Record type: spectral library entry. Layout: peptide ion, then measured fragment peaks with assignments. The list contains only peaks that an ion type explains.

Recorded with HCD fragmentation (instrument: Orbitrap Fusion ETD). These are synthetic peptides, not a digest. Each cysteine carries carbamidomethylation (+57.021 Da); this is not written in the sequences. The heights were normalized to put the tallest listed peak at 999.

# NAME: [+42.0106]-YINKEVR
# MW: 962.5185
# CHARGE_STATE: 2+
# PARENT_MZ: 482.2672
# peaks
136.076 178 imm. Y
175.119 149 y1
178.086 414 a1
206.081 85 b1
228.134 93 int IN
243.144 56 int NK
274.187 341 y2
314.676 44 y5-NH3 2+
319.164 100 b2
323.188 244 y5 2+
371.217 103 y6-NH3 2+
379.729 460 y6 2+
385.218 39 y3-H2O
403.230 228 y3
473.258 97 precursor-H2O 2+
473.753 266 precursor-NH3 2+
531.325 349 y4
628.341 190 y5-NH3
645.367 999 y5
690.342 73 b5
741.423 90 y6-NH3
758.451 424 y6
789.410 43 b6
Chance of being right: 85%

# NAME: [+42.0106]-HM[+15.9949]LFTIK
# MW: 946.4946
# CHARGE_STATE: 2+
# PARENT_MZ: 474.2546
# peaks
110.071 182 imm. H
120.081 63 imm. F
129.102 341 y1-H2O
130.086 325 y1-NH3
147.113 529 y1
152.082 726 a1
180.077 999 b1
260.196 164 y2
261.127 48 int M[+15.9949]L
263.113 84 b2-CH4SO
327.112 342 b2
361.244 108 y3
408.194 51 int M[+15.9949]LF
440.196 261 b3
442.255 527 precursor-CH4SO 2+
465.247 98 precursor-H2O 2+
508.312 117 y4
559.267 44 a4
587.263 150 b4
621.396 211 y5
624.316 55 b5-CH4SO
670.301 369 b5-H2O
688.307 111 b5
704.434 616 y6-CH4SO
768.432 386 y6
Chance of being right: 90%